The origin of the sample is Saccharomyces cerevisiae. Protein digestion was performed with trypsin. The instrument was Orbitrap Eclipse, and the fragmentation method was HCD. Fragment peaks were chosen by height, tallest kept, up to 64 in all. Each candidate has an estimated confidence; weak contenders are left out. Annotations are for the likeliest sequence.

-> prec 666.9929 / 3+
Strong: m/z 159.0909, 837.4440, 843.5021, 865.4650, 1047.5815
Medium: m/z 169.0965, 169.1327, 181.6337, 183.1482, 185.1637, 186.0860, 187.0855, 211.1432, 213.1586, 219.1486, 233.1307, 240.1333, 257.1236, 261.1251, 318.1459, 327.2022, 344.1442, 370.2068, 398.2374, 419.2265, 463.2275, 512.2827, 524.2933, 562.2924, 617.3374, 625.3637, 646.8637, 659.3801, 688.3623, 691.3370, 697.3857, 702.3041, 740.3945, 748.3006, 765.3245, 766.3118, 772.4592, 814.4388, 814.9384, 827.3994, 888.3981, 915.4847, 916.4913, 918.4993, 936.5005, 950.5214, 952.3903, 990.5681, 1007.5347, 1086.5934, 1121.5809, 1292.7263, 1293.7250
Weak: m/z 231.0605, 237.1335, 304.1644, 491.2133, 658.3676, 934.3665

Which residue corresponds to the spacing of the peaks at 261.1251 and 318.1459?
The difference is 57.0208, which corresponds to glycine (G), residue mass 57.0215.

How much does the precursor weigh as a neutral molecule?
1997.957 Da = 3 × (m/z − 1.00728).

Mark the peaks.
[(512.28, "y4"), (625.36, "y5 +I"), (740.39, "y6 +D"), (837.44, "y7 +P"), (419.23, "y7++"), (950.52, "y8 +L"), (1047.58, "y9 +P"), (524.29, "y9++"), (617.34, "y10++ +W"), (261.13, "b2 +M(+15.99)I"), (318.15, "b3 +G"), (766.31, "b7"), (952.39, "b8 +W"), (702.30, "b7-CH4SO"), (748.30, "b7-H2O"), (934.37, "b8-H2O"), (233.13, "a2"), (463.23, "internal-PDIH"), (691.34, "internal-PDIHVE"), (159.09, "imm W")]

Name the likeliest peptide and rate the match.
M(+15.99)IGFN(+0.98)GEWPLPDIHVEK
How sure: 0.90

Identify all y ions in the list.
y4, y5, y6, y7, y8, y9 and y10.

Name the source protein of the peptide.
Iron transport multicopper oxidase FET5 (FET5, P43561), residues 42 to 58.

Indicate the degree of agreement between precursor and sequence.
The deviation from the calculated m/z of 666.9925 is +0.6 ppm.